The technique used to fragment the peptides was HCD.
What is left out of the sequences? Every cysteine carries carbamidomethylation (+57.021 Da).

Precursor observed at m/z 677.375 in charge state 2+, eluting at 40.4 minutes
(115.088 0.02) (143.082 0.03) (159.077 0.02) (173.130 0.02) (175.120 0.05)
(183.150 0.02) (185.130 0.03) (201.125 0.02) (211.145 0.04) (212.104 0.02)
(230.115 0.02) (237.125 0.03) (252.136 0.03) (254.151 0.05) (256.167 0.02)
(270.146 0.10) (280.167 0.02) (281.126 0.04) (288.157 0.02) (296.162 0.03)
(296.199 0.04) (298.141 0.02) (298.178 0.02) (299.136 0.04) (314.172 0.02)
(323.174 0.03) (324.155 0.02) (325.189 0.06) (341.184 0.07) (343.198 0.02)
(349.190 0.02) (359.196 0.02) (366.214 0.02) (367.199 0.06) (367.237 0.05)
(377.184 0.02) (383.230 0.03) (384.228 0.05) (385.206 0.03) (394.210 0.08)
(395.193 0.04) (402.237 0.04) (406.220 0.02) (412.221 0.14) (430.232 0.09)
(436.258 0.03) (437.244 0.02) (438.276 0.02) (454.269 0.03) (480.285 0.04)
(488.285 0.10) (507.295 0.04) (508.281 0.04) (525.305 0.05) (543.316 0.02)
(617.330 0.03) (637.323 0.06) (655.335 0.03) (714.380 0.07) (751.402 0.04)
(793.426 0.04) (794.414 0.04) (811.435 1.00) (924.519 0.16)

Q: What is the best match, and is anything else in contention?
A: AASSLIPPEAIER
Estimated probability: 0.99

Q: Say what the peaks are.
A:
* 115.088 = a2
* 143.082 = b2
* 159.077 = internal-AS
* 173.130 = internal-SL-CO
* 175.120 = y1
* 183.150 = internal-IP-CO
* 185.130 = internal-AI
* 201.125 = internal-SL
* 211.145 = internal-IP
* 212.104 = b3-H2O
* 230.115 = b3
* 270.146 = internal-SSL-H2O
* 288.157 = internal-SSL
* 296.162 = internal-EAI-H2O
* 298.141 = internal-PEA
* 299.136 = b4-H2O
* 314.172 = internal-EAI
* 324.155 = internal-PPE
* 359.196 = internal-ASSL
* 395.193 = internal-PPEA
* 402.237 = a5
* 406.220 = y7++
* 412.221 = b5-H2O
* 430.232 = b5
* 437.244 = internal-IPPE
* 488.285 = y4
* 508.281 = internal-PPEAI
* 525.305 = b6-H2O
* 543.316 = b6
* 617.330 = y5
* 637.323 = internal-PPEAIE
* 714.380 = y6
* 793.426 = y7-H2O
* 794.414 = y7-NH3
* 811.435 = y7
* 924.519 = y8

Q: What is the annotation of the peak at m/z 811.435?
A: At m/z 811.435 the ion is y7, which denotes the last 7 residues (PPEAIER), charge 1+.

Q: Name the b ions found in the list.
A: b2, b3, b5 and b6.

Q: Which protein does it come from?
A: GATOR1 complex protein NPRL3 (NPRL3, Q12980), residues 238 to 250.